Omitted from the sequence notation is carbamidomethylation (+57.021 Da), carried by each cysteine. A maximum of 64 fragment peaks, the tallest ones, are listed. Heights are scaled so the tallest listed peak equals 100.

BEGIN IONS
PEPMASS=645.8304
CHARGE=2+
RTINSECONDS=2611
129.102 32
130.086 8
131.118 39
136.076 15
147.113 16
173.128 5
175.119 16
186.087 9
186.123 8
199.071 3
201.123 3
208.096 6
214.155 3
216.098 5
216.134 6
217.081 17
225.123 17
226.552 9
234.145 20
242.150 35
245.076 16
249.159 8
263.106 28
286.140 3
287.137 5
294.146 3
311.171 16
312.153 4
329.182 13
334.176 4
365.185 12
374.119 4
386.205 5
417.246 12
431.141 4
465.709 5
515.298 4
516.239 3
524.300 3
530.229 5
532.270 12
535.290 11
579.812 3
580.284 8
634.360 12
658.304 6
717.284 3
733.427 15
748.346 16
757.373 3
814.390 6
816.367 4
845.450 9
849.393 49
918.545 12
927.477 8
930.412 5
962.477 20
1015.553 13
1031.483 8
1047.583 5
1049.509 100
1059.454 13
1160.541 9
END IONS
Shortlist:
#1 LQSITTDDIER, almost certain, 99%
Theoretical neutral mass: 1289.6463 Da
Error: -0.0 ppm
Matched intensity: 47%
Bonds covered: 7 of 10
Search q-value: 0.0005
From protein: Adenine specific DNA methylase Mod (Ferpe_0568, H9UB09)
Position in protein: 212-222
Neutral mass: 1289.646 Da
Fragment ions:
- 173.13: SI-CO internal
- 175.12: y1
- 199.07: TD-H2O internal
- 201.12: SI internal
- 214.16: a2
- 216.10: QS internal
- 217.08: TD internal
- 225.12: b2-NH3
- 242.15: b2
- 287.14: y2-NH3
- 311.17: b3-H2O
- 312.15: b3-NH3
- 329.18: b3
- 417.25: y3
- 532.27: y4
- 580.28: y10-H2O(2+)
- 748.35: y6
- 849.39: y7
- 962.48: y8
- 1049.51: y9
- 1160.54: y10-NH3

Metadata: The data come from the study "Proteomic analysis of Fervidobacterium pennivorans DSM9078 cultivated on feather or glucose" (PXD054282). Sampled organism(s): Fervidobacterium pennivorans DSM 9078. Enzyme used for proteolysis: trypsin. The experiment used Orbitrap Exploris 480 as its mass spectrometer.